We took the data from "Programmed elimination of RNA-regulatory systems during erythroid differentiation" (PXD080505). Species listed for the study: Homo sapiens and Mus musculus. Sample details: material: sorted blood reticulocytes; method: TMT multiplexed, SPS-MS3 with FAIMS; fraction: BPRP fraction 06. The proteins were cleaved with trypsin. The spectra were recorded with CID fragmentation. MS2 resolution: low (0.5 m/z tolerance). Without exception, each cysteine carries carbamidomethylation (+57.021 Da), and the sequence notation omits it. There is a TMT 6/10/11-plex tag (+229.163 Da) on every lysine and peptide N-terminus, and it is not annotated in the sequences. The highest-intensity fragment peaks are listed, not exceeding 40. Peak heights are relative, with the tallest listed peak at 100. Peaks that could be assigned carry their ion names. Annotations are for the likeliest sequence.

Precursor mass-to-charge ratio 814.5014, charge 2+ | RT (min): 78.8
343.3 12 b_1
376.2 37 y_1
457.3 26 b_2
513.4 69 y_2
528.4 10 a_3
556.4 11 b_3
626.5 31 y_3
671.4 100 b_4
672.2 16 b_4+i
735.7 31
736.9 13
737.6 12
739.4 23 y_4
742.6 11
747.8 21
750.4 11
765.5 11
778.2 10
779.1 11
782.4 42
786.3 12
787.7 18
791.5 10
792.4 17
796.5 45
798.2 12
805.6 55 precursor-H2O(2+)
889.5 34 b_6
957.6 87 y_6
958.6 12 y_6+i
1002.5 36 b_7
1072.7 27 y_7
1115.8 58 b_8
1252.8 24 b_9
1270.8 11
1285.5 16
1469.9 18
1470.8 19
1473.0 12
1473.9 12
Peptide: LNVDFALIHK
Estimated probability: 99%
Other contenders: none
PTMs: only the fixed ones
Formula: C71[13C]8H128N16[15N]2O18
Calculated mass: 1626.9863 Da
Mass error: +1.2 ppm
Matched intensity: 64%
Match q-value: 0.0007
Measured neutral mass: 1626.988 Da
Order not shown by the fragments: F5-A6